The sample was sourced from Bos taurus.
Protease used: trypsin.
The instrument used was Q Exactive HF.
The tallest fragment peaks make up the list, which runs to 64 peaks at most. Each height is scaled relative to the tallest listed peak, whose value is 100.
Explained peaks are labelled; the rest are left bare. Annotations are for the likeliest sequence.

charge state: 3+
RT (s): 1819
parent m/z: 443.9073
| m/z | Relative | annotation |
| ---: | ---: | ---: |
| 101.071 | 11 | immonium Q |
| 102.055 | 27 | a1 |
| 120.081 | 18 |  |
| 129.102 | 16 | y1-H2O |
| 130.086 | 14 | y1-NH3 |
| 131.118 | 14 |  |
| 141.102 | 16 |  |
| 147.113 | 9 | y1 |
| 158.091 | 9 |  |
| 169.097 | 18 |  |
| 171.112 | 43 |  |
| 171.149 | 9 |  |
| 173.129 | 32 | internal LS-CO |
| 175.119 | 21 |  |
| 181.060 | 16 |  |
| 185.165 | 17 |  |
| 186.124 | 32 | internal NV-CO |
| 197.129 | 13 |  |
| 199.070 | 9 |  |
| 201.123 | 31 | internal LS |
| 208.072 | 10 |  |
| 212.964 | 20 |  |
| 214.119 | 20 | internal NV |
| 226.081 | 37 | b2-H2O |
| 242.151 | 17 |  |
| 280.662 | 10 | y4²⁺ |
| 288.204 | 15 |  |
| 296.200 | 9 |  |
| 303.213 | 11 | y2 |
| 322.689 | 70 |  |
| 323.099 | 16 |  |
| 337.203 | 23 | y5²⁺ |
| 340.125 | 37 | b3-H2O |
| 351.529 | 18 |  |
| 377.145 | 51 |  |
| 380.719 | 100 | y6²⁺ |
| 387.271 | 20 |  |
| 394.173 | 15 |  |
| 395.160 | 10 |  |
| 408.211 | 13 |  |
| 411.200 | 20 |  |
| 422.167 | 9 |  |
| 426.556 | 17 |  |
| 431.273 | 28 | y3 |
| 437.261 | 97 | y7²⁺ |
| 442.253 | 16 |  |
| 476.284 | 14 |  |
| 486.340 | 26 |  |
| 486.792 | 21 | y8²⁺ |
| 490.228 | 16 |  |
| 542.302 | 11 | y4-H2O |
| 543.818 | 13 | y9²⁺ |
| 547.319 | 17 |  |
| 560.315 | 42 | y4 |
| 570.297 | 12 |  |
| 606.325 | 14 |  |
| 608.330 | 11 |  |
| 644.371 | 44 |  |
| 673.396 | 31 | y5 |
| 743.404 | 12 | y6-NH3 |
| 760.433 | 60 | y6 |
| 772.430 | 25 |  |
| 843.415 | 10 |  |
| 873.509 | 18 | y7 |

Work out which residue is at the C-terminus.
Lysine (K)

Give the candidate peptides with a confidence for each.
{"ENNVLSLEQRK": "99%"}
Apparently also in the isolation window: LGAPALTSR [z=2] - b2 at 171.112, y1 at 175.119, b3 at 242.151, y4 at 476.284, y5 at 547.319, y6 at 644.371, y8 at 772.430